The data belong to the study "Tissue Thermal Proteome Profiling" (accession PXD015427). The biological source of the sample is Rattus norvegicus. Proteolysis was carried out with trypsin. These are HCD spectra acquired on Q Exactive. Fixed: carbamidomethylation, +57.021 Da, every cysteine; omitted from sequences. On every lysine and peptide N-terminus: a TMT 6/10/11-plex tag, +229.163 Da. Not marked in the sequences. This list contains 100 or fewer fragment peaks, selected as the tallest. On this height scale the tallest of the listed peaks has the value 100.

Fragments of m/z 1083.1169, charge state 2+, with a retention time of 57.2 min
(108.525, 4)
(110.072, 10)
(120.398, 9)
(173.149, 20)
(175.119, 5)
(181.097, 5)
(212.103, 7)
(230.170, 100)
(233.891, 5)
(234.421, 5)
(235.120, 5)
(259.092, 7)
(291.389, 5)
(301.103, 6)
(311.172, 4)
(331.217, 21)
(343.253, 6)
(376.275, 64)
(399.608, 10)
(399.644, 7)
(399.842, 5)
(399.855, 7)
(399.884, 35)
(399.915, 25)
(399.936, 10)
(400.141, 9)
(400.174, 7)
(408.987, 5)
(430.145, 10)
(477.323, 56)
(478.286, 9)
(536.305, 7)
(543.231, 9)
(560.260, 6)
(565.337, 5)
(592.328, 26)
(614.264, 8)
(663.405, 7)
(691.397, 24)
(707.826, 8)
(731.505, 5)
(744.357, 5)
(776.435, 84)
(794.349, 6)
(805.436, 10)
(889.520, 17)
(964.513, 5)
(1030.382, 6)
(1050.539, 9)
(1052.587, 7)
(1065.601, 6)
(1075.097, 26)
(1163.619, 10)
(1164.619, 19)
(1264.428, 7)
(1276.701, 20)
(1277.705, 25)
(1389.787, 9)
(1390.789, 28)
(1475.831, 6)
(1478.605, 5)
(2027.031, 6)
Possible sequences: {"TFNVNTGSLLLPSDTK": "99%"}
Mass error: +2.2 ppm
Explained intensity: 54%
Observed mass: 2164.219 Da
Marked peaks: whole tag = 230.170 | b1+ = 331.217 | y1+ = 376.275 | y2+ = 477.323 | b2+ = 478.286 | b3+ = 592.328 | a4+ = 663.405 | b4+ = 691.397 | y5+ = 776.435 | b5+ = 805.436 | y6+ = 889.520 | b8+ = 1050.539 | b9+ = 1163.619 | b10+ = 1276.701 | b10+ isotope = 1277.705 | b11+ = 1389.787